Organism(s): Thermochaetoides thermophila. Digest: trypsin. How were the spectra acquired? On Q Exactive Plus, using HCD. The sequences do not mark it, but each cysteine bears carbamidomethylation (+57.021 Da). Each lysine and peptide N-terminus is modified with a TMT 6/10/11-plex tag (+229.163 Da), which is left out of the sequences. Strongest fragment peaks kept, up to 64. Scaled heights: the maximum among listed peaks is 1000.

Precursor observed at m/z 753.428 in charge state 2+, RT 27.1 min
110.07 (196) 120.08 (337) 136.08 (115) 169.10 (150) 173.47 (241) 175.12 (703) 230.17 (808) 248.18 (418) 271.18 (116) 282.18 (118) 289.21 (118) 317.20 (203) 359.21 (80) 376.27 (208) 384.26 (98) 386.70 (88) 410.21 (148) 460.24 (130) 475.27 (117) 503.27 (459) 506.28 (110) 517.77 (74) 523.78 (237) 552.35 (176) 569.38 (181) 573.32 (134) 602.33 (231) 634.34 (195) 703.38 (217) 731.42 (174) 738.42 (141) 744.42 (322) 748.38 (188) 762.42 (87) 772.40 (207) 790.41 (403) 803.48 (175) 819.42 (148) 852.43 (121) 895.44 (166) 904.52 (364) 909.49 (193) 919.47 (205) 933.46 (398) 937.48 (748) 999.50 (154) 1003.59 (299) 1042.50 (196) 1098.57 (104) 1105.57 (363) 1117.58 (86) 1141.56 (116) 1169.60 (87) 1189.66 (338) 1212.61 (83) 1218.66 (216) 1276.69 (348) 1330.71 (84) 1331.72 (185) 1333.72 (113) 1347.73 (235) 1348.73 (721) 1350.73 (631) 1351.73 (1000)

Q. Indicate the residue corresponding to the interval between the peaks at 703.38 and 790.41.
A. Difference 87.03, in line with serine (S) (residue mass 87.03).

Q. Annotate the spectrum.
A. 120.08 imm(F), 169.10 int. PA, 175.12 y1, 230.17 cleaved tag, 271.18 y2-NH3, 282.18 int. PAL, 289.21 a1, 317.20 b1, 384.26 y3-NH3, 475.27 a3, 503.27 b3, 552.35 y5-NH3, 569.38 y5, 602.33 b4, 703.38 b5, 744.42 precursor-H2O^2+, 762.42 a6, 772.40 b6-H2O, 790.41 b6, 803.48 y7, 904.52 y8, 909.49 a7, 919.47 b7-H2O, 937.48 b7, 1003.59 y9, 1105.57 b9, 1189.66 y11, 1218.66 b10

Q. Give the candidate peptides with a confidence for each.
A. SGEVTSFPALLR (secure)

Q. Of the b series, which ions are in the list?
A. b1, b3, b4, b5, b6, b7, b9 and b10.

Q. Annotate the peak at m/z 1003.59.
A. mz=1003.59; ion=y9; description=the last 9 residues (VTSFPALLR), charge 1+